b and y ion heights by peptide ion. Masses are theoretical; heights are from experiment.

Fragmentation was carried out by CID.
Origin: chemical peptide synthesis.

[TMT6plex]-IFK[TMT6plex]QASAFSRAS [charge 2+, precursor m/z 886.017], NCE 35
343.254 [9] b1
420.220 [1] y4
490.323 [2] b2
567.289 [4] y5
602.876 [4] b7++
638.326 [3] y6
641.359 [1] y10++
676.411 [5] b8++
714.893 [7] y11++
719.927 [4] b9++
725.358 [3] y7
796.395 [5] y8
797.977 [24] b10++
833.496 [100] b11++
847.581 [6] b3
924.453 [4] y9
975.639 [5] b4
1046.676 [3] b5
1133.708 [3] b6
1204.745 [3] b7
1281.711 [4] y10
1351.814 [3] b8
1428.780 [18] y11
1438.846 [1] b9

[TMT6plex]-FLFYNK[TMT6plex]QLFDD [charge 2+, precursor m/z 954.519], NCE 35
377.239 [7] b1
490.323 [11] b2
636.327 [9] y8++
637.283 [12] y5
700.411 [33] b7++
756.953 [35] b8++
800.454 [6] b4
830.487 [28] b9++
888.000 [100] b10++
914.497 [5] b5
994.541 [5] y6
1108.584 [7] y7
1271.647 [12] y8
1399.814 [2] b7
1418.715 [8] y9
1531.799 [6] y10

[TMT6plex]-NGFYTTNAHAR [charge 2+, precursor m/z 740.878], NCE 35
246.156 [3] y2
344.213 [23] b1
383.215 [11] y3
385.699 [2] y7++
401.235 [13] b2
454.252 [11] y4
467.230 [3] y8++
548.303 [44] b3
568.295 [9] y5
569.275 [2] y10++
618.304 [26] b9++
653.823 [35] b10++
669.343 [23] y6
711.366 [100] b4
770.390 [32] y7
812.414 [17] b5
913.462 [7] b6
933.454 [53] y8
1027.505 [28] b7
1080.522 [16] y9
1098.542 [56] b8
1137.544 [33] y10
1235.601 [21] b9
1306.638 [27] b10

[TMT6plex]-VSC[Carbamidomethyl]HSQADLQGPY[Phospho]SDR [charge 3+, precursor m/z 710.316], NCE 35
290.146 [1] y2
357.184 [2] b4++
359.134 [4] y5++
377.178 [3] y3
387.645 [4] y6++
400.700 [5] b5++
416.271 [2] b2
451.674 [3] y7++
464.729 [12] b6++
500.248 [10] b7++
508.216 [2] y8++
557.761 [62] b8++
576.301 [1] b3
601.248 [3] y10++
614.303 [36] b9++
620.208 [3] y4
665.277 [6] y11++
678.332 [100] b10++
713.360 [2] b4
717.260 [11] y5
774.282 [72] y6
777.323 [2] y13++
800.392 [4] b5
857.338 [1] y14++
876.884 [4] b13++
902.340 [1] y7
928.451 [4] b6
977.914 [13] b15++
999.488 [2] b7
1015.424 [17] y8
1114.515 [4] b8
1130.451 [11] y9
1201.489 [7] y10
1227.599 [3] b9
1355.657 [1] b10
1416.579 [2] y12

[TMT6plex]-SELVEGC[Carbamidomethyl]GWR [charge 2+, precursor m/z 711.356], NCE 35
317.202 [13] b1
361.198 [2] y2
418.220 [19] y3
432.195 [3] y7++
446.245 [48] b2
559.329 [43] b3
578.250 [5] y4
635.272 [100] y5
658.397 [49] b4
764.314 [30] y6
787.440 [97] b5
844.461 [14] b6
863.383 [29] y7
976.467 [48] y8
1004.492 [19] b7
1061.513 [30] b8
1105.510 [17] y9
1247.593 [17] b9

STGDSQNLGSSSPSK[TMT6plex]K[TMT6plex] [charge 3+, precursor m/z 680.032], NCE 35
361.135 [4] b4
376.276 [9] y1
448.167 [2] b5
459.313 [47] y4++
502.829 [27] y5++
546.345 [25] y6++
576.226 [5] b6
589.861 [30] y7++
618.372 [100] y8++
674.914 [15] y9++
690.269 [3] b7
731.935 [47] y10++
733.534 [3] y2
795.964 [12] y11++
803.353 [16] b8
831.910 [5] b15++
839.480 [18] y12++
896.994 [9] y13++
925.505 [14] y14++
947.406 [2] b10
1034.438 [1] b11
1121.471 [4] b12

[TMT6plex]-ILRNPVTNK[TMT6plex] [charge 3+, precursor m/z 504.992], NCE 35
188.642 [3] y1++
296.187 [1] y3++
306.723 [55] b3++
343.254 [9] b1
363.745 [57] b4++
376.276 [30] y1
394.247 [6] y5++
412.271 [8] b5++
451.269 [2] y6++
456.338 [14] b2
461.805 [29] b6++
490.319 [100] y2
512.329 [3] b7++
529.319 [3] y7++
569.351 [18] b8++
585.861 [24] y8++
591.366 [94] y3
612.439 [5] b3
690.435 [5] y4
726.482 [3] b4
787.488 [38] y5
901.530 [6] y6
922.604 [2] b6

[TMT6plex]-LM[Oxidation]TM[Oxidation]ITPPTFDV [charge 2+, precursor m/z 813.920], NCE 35
343.254 [12] b1
578.282 [1] y5
675.335 [89] y6
738.373 [2] b4
776.383 [9] y7
851.457 [12] b5
889.467 [2] y8
952.505 [100] b6
1247.658 [3] b9

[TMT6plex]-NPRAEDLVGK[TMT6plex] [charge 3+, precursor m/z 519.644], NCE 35
299.187 [6] b3++
334.706 [2] b4++
344.213 [7] b1
376.276 [5] y1
380.742 [1] y5++
399.227 [16] b5++
433.297 [29] y2
441.266 [2] b2
445.263 [2] y6++
456.740 [100] b6++
480.782 [1] y7++
513.282 [11] b7++
532.366 [13] y3
558.832 [1] y8++
562.817 [8] b8++
591.327 [1] b9++
597.367 [2] b3
607.359 [11] y9++
645.450 [58] y4
760.477 [5] y5
912.474 [2] b6
960.556 [1] y7
1025.558 [1] b7

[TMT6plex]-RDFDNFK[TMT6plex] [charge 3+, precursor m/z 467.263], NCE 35
193.639 [1] b1++
251.153 [10] b2++
324.687 [2] b3++
376.276 [14] y1
382.200 [100] b4++
439.222 [6] b5++
512.756 [2] b6++
523.344 [8] y2
637.387 [35] y3
763.394 [1] b4
899.482 [2] y5